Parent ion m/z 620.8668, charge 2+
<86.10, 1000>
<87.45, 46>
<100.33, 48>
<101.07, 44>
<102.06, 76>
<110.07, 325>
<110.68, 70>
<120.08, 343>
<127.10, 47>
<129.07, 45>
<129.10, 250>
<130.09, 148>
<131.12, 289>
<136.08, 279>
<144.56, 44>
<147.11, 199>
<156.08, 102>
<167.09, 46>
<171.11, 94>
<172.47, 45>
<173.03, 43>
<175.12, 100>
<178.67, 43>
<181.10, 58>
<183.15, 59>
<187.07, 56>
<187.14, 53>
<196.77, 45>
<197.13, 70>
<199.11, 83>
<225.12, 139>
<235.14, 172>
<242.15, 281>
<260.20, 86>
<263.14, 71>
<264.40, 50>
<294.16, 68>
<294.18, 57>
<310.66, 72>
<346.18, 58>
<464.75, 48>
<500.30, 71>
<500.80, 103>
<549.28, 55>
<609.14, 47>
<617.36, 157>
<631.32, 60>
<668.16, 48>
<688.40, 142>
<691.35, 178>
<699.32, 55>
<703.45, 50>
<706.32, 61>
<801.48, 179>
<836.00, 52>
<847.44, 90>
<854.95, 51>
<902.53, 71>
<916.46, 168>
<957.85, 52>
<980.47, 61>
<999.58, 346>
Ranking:
1) LQPTLAGQTALK: 99%
Elemental formula: C55H97N15O17
Calculated monoisotopic mass: 1239.7187 Da
Explained intensity: 42%
Bonds covered: 7 of 11
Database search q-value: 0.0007
From protein: MMS19 nucleotide excision repair protein (mms19, A0A8C4NQ69)
Protein positions: 663-674
Observed mass: 1239.719 Da
Ion assignments: 86.10: immonium L/I, 101.07: immonium Q, 129.10: y1-H2O, 130.09: y1-NH3, 147.11: y1, 225.12: b2-NH3, 242.15: b2, 260.20: y2, 500.30: y10++, 617.36: y6, 688.40: y7, 801.48: y8, 902.53: y9, 999.58: y10
Likely co-fragmented peptide: HVSPAGAAVGVPLTEEEAK [z=3] - 549.28: b6, 691.35: b8, 706.32: y6, 847.44: b10, 916.46: y8

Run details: The sample was taken from Dicentrarchus labrax. Sample conditions: material: liver; time: 85 days of feeding. Peptides were produced with trypsin as the protease. Acquired on Q Exactive.